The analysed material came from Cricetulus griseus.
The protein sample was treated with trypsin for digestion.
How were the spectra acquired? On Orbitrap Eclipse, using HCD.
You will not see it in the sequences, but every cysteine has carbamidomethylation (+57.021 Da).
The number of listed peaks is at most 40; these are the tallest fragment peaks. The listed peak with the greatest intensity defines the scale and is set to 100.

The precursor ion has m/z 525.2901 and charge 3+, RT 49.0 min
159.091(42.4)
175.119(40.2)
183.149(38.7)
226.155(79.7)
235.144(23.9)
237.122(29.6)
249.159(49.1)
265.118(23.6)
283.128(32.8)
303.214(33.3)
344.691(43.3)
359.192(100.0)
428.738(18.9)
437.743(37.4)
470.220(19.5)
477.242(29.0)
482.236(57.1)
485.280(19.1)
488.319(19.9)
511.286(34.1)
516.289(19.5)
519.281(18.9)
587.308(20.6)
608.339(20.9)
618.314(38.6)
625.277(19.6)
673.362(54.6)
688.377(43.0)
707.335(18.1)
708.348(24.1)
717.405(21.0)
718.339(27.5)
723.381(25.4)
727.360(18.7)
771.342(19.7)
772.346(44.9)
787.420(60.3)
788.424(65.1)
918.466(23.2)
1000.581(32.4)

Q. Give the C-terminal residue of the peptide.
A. The residue is aspartate (D).

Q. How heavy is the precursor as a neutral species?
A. Neutral mass: 1572.848 Da; formula: (m/z − 1.00728) × 3.

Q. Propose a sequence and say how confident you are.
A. KPLPDHVSIVEPKD (prob. 99%)

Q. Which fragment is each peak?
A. 359.19 (y3) | 226.16 (b2) | 787.42 (y7) | 344.69 (b6++) | 688.38 (b6) | 618.31 (y11++) | 437.74 (b8++) | 723.38 (y13++) | 608.34 (b11++) | 587.31 (y5) | 470.22 (y4-H2O) | 485.28 (b9-H2O++) | 428.74 (b8-H2O++)

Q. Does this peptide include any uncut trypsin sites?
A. 1, after K13.

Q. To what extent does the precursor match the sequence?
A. The error is -1.7 ppm, given a calculated m/z of 525.2910.

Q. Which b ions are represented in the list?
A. b2, b6, b8 and b11.

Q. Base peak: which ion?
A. The peak at m/z 359.192 belongs to y3, i.e. the last 3 residues (PKD), charge 1+.